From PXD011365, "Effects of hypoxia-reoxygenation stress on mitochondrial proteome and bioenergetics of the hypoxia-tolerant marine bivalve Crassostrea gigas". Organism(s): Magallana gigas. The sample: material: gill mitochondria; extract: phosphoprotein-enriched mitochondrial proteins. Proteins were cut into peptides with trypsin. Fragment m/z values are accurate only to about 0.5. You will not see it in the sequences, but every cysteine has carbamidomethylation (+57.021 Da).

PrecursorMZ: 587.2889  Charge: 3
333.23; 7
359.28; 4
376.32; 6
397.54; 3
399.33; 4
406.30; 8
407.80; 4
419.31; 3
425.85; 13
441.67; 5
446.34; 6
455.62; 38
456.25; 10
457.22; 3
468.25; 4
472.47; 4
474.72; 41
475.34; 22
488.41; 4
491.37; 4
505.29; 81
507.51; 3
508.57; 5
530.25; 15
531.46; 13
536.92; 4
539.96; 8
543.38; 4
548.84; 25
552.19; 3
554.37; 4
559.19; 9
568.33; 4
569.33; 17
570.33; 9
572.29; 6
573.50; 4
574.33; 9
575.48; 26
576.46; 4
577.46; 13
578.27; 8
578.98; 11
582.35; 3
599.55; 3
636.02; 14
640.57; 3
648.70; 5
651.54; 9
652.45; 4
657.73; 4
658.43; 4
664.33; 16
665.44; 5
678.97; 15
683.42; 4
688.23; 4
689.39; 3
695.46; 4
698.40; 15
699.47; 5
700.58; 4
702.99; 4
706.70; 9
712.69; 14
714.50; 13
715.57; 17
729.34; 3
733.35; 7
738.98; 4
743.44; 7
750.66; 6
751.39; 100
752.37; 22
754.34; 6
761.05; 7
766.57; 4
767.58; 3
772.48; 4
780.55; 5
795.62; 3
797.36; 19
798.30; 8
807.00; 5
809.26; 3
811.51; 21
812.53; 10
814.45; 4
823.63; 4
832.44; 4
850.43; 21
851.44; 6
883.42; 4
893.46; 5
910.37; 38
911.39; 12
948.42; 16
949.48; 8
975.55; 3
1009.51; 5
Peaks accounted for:
| m/z | ion |
|---|---|
| 333.23 | y3+ |
| 425.85 | y8++ |
| 446.34 | y4+ |
| 455.62 | b8++ |
| 505.29 | b9++ |
| 548.84 | b10++ |
| 554.37 | b5+ |
| 577.46 | y5+ |
| 664.33 | y6+ |
| 665.44 | y6+ isotope |
| 683.42 | b6+ |
| 714.50 | b13++ |
| 751.39 | y7+ |
| 752.37 | y7+ isotope |
| 797.36 | b7+ |
| 798.30 | b7+ isotope |
| 850.43 | y8+ |
| 851.44 | y8+ isotope |
| 910.37 | b8+ |
| 911.39 | b8+ isotope |
| 1009.51 | b9+ |
Possible peptides:
#1 NPNEVENLVSSMLGEK - 99%
Modifications: none
Precursor error: -0.5 ppm
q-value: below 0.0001
Observed mass: 1758.845 Da